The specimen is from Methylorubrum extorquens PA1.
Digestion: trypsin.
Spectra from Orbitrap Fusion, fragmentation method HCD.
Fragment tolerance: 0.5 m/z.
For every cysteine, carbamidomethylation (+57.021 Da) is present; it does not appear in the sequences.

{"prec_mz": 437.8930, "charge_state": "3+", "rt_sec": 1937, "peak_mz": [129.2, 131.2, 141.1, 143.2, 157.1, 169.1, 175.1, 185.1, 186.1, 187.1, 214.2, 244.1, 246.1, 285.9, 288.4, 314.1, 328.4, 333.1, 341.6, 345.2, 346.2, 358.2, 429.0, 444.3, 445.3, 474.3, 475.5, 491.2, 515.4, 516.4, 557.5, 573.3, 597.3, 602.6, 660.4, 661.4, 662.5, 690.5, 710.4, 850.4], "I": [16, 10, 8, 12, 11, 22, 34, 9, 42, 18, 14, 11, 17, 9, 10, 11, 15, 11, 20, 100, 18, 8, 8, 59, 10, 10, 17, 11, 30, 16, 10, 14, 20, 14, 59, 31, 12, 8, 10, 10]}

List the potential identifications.
SNEHELSAVGLR, 99%

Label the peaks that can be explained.
175.1 (y1), 288.4 (y2), 345.2 (y3), 444.3 (y4), 515.4 (y5), 602.6 (y6), 358.2 (y7++), 491.2 (y9++), 597.3 (b5), 710.4 (b6), 157.1 (y1-H2O), 185.1 (b2-NH3), 314.1 (b3-NH3), 475.5 (b9-H2O++), 445.3 (y4 isotope)

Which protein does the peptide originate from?
Cold-shock protein (BK022_25445, A0A1S1NZY6), residues 2 to 13.

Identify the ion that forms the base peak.
For m/z 345.2, the assignment is y3: the last 3 residues (GLR), charge 1+.

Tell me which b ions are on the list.
b5 and b6.

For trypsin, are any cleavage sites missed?
No missed cleavages.